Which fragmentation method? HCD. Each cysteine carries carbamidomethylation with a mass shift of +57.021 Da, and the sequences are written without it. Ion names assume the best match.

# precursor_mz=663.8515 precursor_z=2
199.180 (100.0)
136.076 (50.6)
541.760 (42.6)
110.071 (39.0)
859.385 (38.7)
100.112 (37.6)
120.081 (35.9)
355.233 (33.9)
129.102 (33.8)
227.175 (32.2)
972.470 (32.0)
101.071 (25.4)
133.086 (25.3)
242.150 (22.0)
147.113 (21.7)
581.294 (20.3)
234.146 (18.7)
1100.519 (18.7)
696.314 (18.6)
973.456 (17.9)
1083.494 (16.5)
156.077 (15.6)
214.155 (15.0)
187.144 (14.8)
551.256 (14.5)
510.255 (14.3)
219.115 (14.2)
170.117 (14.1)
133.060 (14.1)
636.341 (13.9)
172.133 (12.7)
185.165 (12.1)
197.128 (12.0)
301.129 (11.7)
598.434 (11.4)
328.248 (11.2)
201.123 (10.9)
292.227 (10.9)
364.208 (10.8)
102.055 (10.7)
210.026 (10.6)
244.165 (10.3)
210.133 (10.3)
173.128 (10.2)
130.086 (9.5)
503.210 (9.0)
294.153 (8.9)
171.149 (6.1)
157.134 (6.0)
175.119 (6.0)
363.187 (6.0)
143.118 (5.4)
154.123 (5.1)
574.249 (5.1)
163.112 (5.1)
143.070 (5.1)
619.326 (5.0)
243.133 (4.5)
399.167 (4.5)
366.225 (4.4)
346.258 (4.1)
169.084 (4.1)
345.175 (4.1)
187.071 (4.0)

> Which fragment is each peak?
{"147.11": "y1", "234.15": "y2", "363.19": "y3", "510.26": "y4", "581.29": "y5", "696.31": "y6", "859.39": "y7", "972.47": "y8", "1100.52": "y9", "227.18": "b2", "355.23": "b3", "129.10": "y1-H2O", "130.09": "y1-NH3", "345.18": "y3-H2O", "1083.49": "y9-NH3", "541.76": "y9-H2O^2+", "199.18": "a2", "187.07": "DA internal", "214.16": "IQ-CO internal", "242.15": "IQ internal", "101.07": "imm(Q)", "102.06": "imm(E)", "120.08": "imm(F)", "136.08": "imm(Y)"}

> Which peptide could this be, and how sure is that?
LIQLYDAFESK (confident)

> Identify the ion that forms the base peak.
What appears at m/z 199.180 is a2, namely the first 2 residues (LI), charge 1+, minus CO.